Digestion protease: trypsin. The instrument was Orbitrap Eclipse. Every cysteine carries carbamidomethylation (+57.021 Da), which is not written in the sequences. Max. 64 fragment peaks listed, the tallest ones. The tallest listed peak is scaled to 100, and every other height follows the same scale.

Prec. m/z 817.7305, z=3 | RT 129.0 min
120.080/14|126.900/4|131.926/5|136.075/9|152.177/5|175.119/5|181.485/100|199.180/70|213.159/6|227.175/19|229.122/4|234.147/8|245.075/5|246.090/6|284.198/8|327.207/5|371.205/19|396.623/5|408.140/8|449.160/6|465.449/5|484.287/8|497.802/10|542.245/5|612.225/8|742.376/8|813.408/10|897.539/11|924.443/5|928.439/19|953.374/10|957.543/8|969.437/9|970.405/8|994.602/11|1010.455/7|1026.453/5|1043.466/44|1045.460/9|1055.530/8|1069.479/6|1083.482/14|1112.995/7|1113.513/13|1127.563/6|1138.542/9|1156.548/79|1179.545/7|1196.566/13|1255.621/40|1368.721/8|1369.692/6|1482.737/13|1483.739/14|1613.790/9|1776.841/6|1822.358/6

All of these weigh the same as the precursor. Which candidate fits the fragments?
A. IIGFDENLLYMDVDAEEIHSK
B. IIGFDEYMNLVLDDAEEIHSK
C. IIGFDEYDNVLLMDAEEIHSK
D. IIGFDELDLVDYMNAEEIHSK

Option B. The b and y ion matches total 10 for A, 19 for B, 11 for C and 9 for D.

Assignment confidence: 99%
Interpreted peaks: 120.080 immonium F, 136.075 immonium Y, 199.180 a2, 213.159 internal-LV, 227.175 b2, 234.147 y2, 245.075 internal-DE, 246.090 internal-MN, 284.198 b3, 371.205 y3, 408.140 internal-DEY, 484.287 y4, 742.376 y6, 813.408 y7, 928.439 y8, 969.437 b8, 1026.453 y9-17, 1043.466 y9, 1083.482 b9, 1112.995 y19(2+), 1138.542 y10-18, 1156.548 y10, 1179.545 b10-17, 1196.566 b10, 1255.621 y11, 1368.721 y12, 1482.737 y13, 1483.739 y13 13C, 1613.790 y14, 1776.841 y15